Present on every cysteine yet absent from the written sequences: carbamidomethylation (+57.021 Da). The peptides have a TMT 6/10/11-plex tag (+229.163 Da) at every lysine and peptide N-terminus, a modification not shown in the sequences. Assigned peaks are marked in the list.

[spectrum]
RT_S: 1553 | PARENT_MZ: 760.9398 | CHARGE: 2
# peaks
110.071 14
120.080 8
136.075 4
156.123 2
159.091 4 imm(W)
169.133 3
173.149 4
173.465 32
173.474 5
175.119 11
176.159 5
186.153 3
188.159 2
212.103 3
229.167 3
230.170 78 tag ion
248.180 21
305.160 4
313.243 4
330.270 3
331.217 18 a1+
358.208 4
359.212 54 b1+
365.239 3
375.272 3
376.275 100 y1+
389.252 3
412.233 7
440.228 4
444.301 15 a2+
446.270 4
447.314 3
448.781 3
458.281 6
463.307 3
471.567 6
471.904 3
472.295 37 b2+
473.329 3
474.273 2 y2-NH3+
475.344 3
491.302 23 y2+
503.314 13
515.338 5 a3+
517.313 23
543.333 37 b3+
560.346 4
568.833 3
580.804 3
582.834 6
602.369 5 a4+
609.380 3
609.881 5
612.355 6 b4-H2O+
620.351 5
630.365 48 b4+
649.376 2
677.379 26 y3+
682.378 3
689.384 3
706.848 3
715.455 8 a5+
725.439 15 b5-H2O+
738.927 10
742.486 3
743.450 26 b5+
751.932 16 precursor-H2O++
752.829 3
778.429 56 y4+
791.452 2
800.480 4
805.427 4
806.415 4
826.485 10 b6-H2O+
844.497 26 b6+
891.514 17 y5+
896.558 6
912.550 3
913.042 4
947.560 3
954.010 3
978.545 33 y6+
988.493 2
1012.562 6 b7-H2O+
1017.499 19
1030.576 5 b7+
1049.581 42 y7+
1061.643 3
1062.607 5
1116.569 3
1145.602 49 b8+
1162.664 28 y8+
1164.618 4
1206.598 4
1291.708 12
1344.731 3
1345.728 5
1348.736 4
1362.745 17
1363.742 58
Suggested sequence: EIASITWDK, probability 0.99
Monoisotopic mass: 1519.8652 Da | Explained intensity: 64% | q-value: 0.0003 | Order taken from the database: none

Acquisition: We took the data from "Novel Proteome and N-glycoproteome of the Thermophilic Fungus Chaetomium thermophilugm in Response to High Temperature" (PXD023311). The sample under study is from Thermochaetoides thermophila. Conditions of this sample: strain: CGMCC 3.17990; material: mycelium; medium: CCM medium; time: 3 days growth; temperature: 30, 50 and 55 °C mixed in one TMT set; fraction: 4. Protease used: trypsin. These are HCD spectra acquired on Q Exactive Plus.